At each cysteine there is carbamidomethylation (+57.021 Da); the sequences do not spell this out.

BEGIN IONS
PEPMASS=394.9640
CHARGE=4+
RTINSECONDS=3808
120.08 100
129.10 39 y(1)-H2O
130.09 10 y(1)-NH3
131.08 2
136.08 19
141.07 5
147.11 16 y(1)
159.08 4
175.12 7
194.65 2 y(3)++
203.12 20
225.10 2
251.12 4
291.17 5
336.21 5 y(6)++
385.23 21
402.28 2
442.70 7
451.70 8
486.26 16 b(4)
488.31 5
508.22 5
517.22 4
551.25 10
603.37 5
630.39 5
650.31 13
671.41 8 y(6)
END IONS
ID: RIDTMTTSPADLKK
Assignment confidence: 90%
Alternatives: none close
Modified residues: none | Elemental formula: C66H117N19O23S | Error: -1.4 ppm | Explained intensity: 27% | Order not fixed by the main ion series: R1-T4, M5-S8, P9-D11, L12-K13

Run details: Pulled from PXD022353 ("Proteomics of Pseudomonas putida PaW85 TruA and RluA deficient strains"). Source species: Pseudomonas putida KT2440. Conditions of this sample: strain: PaW85 (KT2440 isogenic); material: whole cells; genotype: wild type; medium: M9 glucose + casamino acids; time: mid-log phase. Peptides were generated by digestion with trypsin. The instrument in this experiment was LTQ Orbitrap XL.